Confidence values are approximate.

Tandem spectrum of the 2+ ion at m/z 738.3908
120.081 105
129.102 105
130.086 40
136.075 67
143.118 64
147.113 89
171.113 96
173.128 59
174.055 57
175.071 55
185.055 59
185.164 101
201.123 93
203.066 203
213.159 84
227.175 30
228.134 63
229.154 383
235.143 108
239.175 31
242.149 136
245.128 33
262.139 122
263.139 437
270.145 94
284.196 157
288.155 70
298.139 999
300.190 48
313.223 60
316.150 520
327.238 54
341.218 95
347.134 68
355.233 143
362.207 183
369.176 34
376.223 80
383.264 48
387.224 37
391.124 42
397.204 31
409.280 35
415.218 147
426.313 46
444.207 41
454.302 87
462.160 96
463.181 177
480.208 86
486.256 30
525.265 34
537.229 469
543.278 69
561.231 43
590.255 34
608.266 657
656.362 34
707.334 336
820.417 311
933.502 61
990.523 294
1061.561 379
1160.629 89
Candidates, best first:
#1 DSLVAGILVAGW(diox)DK, probability 0.90
Mods: dioxidation on W12 | Chemical formula: C66H106N16O22 | Calculated monoisotopic mass: 1474.7668 Da | Precursor error: +0.2 ppm
Fragment ions: 147.113: y1, 262.139: y2, 480.208: y3, 537.229: y4, 608.266: y5, 707.334: y6, 820.417: y7, 933.502: y8, 990.523: y9, 1061.561: y10, 1160.629: y11, 203.066: b2, 316.150: b3, 415.218: b4, 486.256: b5, 543.278: b6, 656.362: b7, 129.102: y1-H2O, 130.086: y1-NH3, 463.181: y3-NH3, 590.255: y5-H2O, 185.055: b2-H2O, 298.139: b3-H2O, 397.204: b4-H2O, 525.265: b6-H2O, 175.071: a2, 288.155: a3, 387.224: a4, 143.118: VA-CO internal, 171.113: VA internal, 173.128: SL-CO internal, 185.164: LV-CO internal, 201.123: SL internal, 213.159: LV internal, 227.175: IL internal, 228.134: VAG internal, 242.149: AGI internal, 284.196: LVA internal, 300.190: SLV internal, 341.218: LVAG internal, 347.134: AGW(diox) internal, 355.233: AGIL internal, 383.264: GILV internal, 391.124: GW(diox)D internal, 462.160: AGW(diox)D internal

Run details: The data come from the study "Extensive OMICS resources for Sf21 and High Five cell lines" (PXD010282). Species listed for the study: Spodoptera frugiperda and Trichoplusia ni. Recorded for this sample: strain: Sf21; material: cells; extract: tryptic peptides, high pH reversed-phase prefractionated; method: MaxQuant Andromeda peak list, HCD FTMS. Peptides were produced with trypsin as the protease. Note that fragments of known charge are reported as if singly charged.